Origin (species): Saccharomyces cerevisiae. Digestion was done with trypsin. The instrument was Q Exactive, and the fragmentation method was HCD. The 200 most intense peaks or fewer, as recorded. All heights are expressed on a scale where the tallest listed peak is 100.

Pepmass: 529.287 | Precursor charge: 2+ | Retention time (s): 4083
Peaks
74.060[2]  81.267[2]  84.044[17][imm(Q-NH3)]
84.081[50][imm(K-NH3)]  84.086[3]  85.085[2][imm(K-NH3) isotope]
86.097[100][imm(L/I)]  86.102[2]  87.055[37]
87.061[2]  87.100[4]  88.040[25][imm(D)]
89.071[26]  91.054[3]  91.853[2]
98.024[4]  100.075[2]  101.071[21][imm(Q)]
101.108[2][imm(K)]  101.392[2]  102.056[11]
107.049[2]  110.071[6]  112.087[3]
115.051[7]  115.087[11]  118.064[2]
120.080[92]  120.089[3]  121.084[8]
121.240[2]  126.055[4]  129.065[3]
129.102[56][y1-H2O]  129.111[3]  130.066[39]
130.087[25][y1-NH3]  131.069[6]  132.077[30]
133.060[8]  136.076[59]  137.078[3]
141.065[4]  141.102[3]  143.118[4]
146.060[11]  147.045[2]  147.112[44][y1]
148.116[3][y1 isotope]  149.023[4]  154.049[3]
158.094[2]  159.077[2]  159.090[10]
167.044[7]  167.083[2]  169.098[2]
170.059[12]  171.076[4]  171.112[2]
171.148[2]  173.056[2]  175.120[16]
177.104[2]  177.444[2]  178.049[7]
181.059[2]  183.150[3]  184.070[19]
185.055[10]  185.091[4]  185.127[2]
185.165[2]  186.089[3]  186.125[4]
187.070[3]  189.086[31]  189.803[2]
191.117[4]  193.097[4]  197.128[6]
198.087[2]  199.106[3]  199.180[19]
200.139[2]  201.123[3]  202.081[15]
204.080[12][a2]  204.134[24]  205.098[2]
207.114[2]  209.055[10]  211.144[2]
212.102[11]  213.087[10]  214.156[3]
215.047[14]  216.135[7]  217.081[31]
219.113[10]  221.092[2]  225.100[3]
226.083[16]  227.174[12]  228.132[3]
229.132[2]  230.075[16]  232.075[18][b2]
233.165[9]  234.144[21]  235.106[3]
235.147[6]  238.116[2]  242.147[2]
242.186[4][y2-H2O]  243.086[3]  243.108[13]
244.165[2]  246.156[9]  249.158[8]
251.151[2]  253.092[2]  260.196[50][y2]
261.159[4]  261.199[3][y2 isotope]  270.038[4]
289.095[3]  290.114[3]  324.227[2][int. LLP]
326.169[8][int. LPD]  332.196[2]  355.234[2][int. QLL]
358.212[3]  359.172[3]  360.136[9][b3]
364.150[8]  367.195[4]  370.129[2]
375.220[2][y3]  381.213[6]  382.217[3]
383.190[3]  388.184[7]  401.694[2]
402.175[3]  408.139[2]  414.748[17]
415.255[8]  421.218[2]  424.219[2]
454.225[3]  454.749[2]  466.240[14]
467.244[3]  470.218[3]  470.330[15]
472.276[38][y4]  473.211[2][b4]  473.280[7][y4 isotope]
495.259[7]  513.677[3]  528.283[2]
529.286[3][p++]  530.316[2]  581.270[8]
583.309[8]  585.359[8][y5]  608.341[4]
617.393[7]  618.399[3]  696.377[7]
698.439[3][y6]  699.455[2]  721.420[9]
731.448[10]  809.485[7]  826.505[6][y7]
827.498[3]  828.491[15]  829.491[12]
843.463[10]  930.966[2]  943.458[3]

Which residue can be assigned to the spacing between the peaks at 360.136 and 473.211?
The two peaks differ by 113.075; this matches leucine or isoleucine (L/I), residue mass 113.084.

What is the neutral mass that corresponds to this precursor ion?
1056.559 Da, from (m/z − 1.00728) × 2.

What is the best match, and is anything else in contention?
AC[Carbamidomethyl]QLLPDLK
Estimated probability: 99%
Other contenders: none

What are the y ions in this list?
y1, y2, y3, y4, y5, y6 and y7.

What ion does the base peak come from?
You are looking at imm(L/I) at m/z 86.097, which corresponds to the immonium ion of leucine or isoleucine.

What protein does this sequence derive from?
Bile pigment transporter 1 (BPT1, P14772), residues 745 to 753.

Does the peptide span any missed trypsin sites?
None were missed.